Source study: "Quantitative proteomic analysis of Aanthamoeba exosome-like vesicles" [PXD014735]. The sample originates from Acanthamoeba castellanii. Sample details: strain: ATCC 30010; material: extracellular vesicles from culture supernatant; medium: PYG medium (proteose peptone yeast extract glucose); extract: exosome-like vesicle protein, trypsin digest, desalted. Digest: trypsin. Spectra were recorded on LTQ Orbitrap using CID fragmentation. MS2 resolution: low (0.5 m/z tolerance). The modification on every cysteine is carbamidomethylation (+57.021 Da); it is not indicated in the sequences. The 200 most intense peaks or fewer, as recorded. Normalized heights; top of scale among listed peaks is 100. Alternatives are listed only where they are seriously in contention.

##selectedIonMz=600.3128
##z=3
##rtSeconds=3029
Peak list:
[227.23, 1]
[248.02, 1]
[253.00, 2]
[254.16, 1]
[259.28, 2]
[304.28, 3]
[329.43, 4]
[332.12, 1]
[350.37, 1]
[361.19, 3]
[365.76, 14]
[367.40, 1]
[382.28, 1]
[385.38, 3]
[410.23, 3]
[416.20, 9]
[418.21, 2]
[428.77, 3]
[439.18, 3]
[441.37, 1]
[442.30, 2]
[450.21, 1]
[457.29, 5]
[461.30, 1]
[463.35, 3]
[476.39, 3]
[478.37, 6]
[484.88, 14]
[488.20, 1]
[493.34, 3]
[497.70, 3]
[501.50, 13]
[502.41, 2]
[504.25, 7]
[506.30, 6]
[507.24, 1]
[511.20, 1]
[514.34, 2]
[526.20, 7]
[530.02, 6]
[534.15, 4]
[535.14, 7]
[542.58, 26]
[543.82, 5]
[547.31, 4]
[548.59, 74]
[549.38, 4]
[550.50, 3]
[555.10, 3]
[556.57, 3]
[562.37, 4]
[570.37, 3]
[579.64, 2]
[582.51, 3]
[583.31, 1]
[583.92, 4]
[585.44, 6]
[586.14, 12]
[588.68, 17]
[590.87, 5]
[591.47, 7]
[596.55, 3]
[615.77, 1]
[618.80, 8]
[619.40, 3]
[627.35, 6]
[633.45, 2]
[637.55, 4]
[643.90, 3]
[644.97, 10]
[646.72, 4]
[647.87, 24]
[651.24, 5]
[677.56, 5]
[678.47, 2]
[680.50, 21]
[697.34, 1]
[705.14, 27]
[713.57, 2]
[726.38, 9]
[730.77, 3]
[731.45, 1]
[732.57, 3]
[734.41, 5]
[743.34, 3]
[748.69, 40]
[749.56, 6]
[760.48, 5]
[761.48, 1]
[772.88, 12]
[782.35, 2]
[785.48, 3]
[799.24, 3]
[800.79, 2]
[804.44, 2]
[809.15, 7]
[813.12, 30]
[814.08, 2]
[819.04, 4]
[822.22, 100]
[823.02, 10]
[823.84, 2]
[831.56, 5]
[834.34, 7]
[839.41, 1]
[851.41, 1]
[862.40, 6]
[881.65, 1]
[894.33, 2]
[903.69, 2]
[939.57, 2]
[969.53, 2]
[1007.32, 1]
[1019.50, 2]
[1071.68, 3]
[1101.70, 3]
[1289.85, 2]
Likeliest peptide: GVFSDIIVHTPSQGWR
Reliability: 99%
Modified residues: none | Molecular formula: C82H123N23O23 | Intensity explained: 44% | Taxon: Acanthamoeba castellanii | Observed mass: 1797.917 Da | Residues the ladder does not order: G1-V2, I7-T10, W15-R16
Labelled peaks: y2 (361.19) | y3 (418.21) | y6(2+) (365.76) | y10(2+) (590.87) | y12(2+) (705.14) | y13(2+) (748.69) | y14(2+) (822.22) | y14(3+) (548.59) | b3 (304.28) | b5 (506.30) | b6 (619.40) | b11(2+) (583.92) | b12(2+) (627.35) | b8(2+) or y7(2+) (416.20) | y8(2+) or b9(2+) (484.88) | b15(2+) or y14-H2O(2+) (813.12) | b5 isotope (507.24)